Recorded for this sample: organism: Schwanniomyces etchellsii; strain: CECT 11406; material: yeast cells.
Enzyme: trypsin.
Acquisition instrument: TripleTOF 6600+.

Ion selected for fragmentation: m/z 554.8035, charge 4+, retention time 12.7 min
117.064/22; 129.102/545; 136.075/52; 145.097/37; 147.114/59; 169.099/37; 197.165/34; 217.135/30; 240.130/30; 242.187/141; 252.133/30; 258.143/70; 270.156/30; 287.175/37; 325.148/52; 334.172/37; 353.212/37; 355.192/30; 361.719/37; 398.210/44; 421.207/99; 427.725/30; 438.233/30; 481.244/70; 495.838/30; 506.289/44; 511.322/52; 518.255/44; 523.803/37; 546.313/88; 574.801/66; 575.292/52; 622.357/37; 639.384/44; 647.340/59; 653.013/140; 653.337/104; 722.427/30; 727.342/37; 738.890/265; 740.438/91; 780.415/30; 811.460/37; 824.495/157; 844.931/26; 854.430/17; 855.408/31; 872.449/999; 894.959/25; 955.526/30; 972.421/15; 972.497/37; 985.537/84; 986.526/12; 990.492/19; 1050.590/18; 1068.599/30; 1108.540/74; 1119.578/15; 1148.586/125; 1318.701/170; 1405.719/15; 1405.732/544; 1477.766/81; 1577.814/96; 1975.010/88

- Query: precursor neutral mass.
  Evaluating 4 × (m/z − 1.00728) gives 2215.185 Da.

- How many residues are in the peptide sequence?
  It contains 20 residues.

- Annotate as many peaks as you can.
  y1 +K (147.114), y4 +NQE (518.255), y7 +PEK (872.449), y8 +I (985.537), y9 +Y (1148.586), y9++ (574.801), y11 +GI (1318.701), y12 +S (1405.732), y13++ +A (738.890), y14 +T (1577.814), y18 (1975.010), b2 +LK (242.187), b5 +PAT (511.322), b6 +Q (639.384), b7 +T (740.438), b8 +A (811.460), b10 +SG (955.526), b11 +I (1068.599), y1-H2O (129.102), y2-H2O (258.143), y7-H2O (854.430), y7-NH3 (855.408), y7-H2O++ (427.725), y14-H2O++ (780.415), y15-NH3++ (844.931), y16-H2O++ (894.959), b6-NH3 (622.357), b7-H2O (722.427), b7-H2O++ (361.719), b11-H2O (1050.590), int PA (169.099), int SGIY (421.207), Y immonium (136.075)

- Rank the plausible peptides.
  #1 LKPATQTASGIYIPEKNQEK, 0.99

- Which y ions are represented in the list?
  y1, y4, y7, y8, y9, y11, y12, y13, y14 and y18.

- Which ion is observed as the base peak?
  m/z 872.449: y7, the last 7 residues (PEKNQEK), charge 1+.

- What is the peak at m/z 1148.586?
  m/z: 1148.586 | Ion: y9 | Description: the last 9 residues (YIPEKNQEK), charge 1+